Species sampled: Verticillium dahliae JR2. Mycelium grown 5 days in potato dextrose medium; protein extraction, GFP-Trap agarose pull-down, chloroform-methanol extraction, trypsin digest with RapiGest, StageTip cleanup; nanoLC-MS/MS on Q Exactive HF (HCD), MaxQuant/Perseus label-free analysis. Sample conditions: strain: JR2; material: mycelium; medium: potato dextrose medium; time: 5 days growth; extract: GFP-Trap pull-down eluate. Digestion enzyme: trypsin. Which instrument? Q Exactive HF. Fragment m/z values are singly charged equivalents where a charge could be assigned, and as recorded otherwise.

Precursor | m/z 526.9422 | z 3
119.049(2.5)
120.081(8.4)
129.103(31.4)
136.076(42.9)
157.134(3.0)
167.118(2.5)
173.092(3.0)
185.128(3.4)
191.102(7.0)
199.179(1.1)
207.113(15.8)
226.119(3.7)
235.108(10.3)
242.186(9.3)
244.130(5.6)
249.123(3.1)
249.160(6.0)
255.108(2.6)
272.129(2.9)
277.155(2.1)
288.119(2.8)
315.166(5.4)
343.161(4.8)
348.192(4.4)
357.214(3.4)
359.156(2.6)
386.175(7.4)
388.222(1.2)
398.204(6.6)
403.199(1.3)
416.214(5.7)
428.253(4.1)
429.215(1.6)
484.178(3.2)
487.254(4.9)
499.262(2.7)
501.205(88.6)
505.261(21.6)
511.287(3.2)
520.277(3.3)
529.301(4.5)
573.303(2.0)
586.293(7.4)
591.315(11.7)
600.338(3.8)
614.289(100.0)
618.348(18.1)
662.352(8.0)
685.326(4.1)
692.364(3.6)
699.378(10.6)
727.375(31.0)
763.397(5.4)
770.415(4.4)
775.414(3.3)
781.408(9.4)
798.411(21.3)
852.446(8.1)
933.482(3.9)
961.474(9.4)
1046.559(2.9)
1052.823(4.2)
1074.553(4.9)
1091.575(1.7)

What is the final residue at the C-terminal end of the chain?
Alanine, A.

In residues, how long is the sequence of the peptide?
14 residues long.

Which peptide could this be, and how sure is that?
DRNDLIAYLKDATA, 99%

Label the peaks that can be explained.
136.076  Imm-Y
157.134  int IA-CO
173.092  y2-H2O
185.128  int IA
191.102  y2
207.113  int AY-CO
235.108  int AY
242.186  int LK
244.130  y3-H2O
249.160  int YL-CO
255.108  b2-NH3
277.155  int YL
288.119  int DAT
315.166  int KDA
343.161  int NDL
348.192  int IAY
357.214  int LKD
359.156  y4-H2O
386.175  b3
416.214  int KDAT
428.253  int LKDA
484.178  b4-NH3
487.254  y5-H2O
499.262  int RNDL
501.205  b4
505.261  y5
520.277  int YLKD
586.293  a5
600.338  y6-H2O
614.289  b5
618.348  y6
699.378  a6
727.375  b6
763.397  y7-H2O
770.415  a7
781.408  y7
798.411  b7
852.446  y8
933.482  a8
961.474  b8
1046.559  a9
1074.553  b9

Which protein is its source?
Cytochrome c (BJF96_g4246, A0A2J8FGF0), residues 93 to 106.

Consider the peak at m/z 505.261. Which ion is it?
m/z 505.261 corresponds to y5, i.e. the last 5 residues (KDATA), charge 1+.